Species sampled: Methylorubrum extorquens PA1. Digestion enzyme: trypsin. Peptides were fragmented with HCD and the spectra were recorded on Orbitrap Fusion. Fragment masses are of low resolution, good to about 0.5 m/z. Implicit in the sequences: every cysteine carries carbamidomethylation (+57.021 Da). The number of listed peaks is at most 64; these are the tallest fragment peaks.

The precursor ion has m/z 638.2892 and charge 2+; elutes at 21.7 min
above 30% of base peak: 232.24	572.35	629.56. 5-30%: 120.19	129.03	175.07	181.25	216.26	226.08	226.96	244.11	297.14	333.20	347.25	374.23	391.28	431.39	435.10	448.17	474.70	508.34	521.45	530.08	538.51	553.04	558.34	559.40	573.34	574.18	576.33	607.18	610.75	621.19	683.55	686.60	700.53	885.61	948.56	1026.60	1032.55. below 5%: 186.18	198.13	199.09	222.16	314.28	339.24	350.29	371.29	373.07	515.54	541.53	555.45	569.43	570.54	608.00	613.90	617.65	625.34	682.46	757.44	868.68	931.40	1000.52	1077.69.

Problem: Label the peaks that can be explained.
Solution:
y1 +R 175.07
y2 +G 232.24
y3 +D 347.25
y5 +PQ 572.35
y6 +Q 700.53
y8 +GQ 885.61
y9 +F 1032.55
b2 +QD 244.11
b3 +F 391.28
b4 +G 448.17
b5 +Q 576.33
y6-H2O 682.46
b2-H2O 226.08
b3-NH3 374.23
b5-H2O 558.34
b9-H2O 1026.60
a2 216.26
parent-H2O(2+) 629.56
immonium F 120.19
y5 M+1 573.34

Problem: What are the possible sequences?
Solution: QDFGQQPQDGR
Chance of being right: 99%

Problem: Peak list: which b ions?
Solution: b2, b3, b4 and b5.

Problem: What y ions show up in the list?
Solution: y1, y2, y3, y5, y6, y8 and y9.

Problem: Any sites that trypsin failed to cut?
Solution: No site was missed.